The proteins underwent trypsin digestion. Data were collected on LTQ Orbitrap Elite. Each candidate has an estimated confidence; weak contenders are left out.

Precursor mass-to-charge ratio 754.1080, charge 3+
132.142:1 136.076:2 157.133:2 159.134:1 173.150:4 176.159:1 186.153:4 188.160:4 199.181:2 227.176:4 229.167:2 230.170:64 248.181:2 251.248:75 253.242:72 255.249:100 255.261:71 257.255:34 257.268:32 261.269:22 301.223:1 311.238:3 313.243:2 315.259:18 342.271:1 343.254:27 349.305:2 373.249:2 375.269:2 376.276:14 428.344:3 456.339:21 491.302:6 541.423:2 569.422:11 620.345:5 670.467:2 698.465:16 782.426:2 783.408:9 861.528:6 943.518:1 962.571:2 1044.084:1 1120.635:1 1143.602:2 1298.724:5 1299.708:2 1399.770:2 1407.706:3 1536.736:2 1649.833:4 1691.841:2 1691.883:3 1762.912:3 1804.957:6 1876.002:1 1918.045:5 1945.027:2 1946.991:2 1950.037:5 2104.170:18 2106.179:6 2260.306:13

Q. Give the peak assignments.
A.
136.08: imm. Y
230.17: whole tag
315.26: a1
343.25: b1
376.28: y1
428.34: a2
456.34: b2
491.30: y2
541.42: a3
569.42: b3
620.35: y3
670.47: a4
698.47: b4
783.41: y4
861.53: b5
962.57: b6
1120.64: b8
1298.72: y7
1399.77: y8
1691.88: y10
1804.96: y11
1918.05: y12
2260.31: prec

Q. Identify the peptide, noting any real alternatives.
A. [TMT6plex]-LLLEYTGTK[TMT6plex]YEDK[TMT6plex]
How sure: almost certain, 99%